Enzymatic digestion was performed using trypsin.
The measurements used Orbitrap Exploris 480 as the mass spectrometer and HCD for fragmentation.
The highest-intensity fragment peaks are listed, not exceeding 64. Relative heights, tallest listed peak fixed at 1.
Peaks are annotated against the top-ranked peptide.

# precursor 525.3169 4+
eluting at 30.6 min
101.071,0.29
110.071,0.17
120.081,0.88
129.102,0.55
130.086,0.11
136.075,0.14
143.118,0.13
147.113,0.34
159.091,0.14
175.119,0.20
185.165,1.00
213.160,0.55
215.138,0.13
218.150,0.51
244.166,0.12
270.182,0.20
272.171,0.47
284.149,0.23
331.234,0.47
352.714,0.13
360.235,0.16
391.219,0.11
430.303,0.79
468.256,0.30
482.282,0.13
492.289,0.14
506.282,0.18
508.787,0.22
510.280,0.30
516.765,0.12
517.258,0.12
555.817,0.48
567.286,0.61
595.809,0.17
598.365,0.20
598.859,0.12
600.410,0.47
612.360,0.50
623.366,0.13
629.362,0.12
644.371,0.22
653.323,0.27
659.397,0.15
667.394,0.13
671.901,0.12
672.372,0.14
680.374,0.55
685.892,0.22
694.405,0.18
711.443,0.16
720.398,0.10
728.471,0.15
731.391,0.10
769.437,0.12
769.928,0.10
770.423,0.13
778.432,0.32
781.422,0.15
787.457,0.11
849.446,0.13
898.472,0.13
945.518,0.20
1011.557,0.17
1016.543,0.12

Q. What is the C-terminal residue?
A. Lysine, K.

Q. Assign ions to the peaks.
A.
- y(1), 147.11
- y(2), 218.15
- y(3), 331.23
- y(4), 430.30
- y(6), 600.41
- y(7), 728.47
- y(17)^3+, 629.36
- b(2), 213.16
- b(10)^2+, 555.82
- b(11)^2+, 612.36
- b(12)^2+, 685.89
- b(14)^2+, 778.43
- y(1)-H2O, 129.10
- y(1)-NH3, 130.09
- y(7)-NH3, 711.44
- b(14)-H2O^2+, 769.44
- b(14)-NH3^2+, 769.93
- a(2), 185.17
- internal-GIV, 270.18
- Q immonium, 101.07
- F immonium, 120.08
- b(14)-NH3^2+ isotope, 770.42

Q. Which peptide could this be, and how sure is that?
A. VIEGGKERIQIFQGIVIAK
ID confidence: 99%

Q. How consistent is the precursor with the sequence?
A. theoretical_mz=525.3150; error=+3.6 ppm.

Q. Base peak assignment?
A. Identity of m/z 185.165: a(2) - the first 2 residues (VI), charge 1+, minus CO.

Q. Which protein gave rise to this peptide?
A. Large ribosomal subunit protein bL19 (rplS, B2UM93), residues 31 to 49.

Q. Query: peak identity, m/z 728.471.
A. Ion: y(7). m/z: 728.471. Corresponds to the last 7 residues (QGIVIAK), charge 1+.